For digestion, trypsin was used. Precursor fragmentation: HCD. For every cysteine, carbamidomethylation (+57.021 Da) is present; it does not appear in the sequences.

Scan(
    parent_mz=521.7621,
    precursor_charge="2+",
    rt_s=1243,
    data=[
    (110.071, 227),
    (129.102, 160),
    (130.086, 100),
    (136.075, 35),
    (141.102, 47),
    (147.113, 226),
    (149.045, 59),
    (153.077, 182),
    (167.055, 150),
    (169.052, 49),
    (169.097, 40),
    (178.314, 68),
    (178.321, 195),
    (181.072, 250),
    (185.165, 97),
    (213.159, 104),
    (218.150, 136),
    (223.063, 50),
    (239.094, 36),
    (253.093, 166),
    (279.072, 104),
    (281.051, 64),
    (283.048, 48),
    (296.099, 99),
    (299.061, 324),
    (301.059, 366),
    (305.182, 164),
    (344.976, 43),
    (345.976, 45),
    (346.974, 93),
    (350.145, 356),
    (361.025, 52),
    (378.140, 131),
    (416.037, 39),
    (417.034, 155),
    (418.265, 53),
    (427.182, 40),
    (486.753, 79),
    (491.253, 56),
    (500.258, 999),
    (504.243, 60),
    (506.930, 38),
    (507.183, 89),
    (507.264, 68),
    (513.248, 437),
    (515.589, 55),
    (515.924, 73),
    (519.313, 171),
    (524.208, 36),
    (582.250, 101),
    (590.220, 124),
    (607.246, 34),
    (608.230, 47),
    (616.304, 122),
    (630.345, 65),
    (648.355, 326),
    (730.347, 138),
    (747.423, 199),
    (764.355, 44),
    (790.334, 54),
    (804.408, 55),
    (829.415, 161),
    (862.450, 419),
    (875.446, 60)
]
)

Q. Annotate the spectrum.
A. 147.113 y1+ +K, 218.150 y2+ +A, 305.182 y3+ +S, 418.265 y4+ +L, 519.313 y5+ +T, 648.355 y6+ +E, 747.423 y7+ +V, 862.450 y8+ +D, 181.072 b1+ +[+43.0058]-H, 296.099 b2+ +D, 524.208 b4+ +VE, 129.102 y1-H2O+, 130.086 y1-NH3+, 630.345 y6-H2O+, 607.246 b5-H2O+, 153.077 a1+, 513.248 precursor-NH3++, 110.071 imm(H)

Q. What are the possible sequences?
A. [+43.0058]-HDVETLSAK
Confidence: very likely
Could also be: -

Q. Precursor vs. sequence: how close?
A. Theoretical m/z 521.7618; mass error +0.5 ppm.

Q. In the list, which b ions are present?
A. b1, b2 and b4.

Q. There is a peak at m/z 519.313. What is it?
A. What appears at m/z 519.313 is y5+, namely the last 5 residues (TLSAK), charge 1+.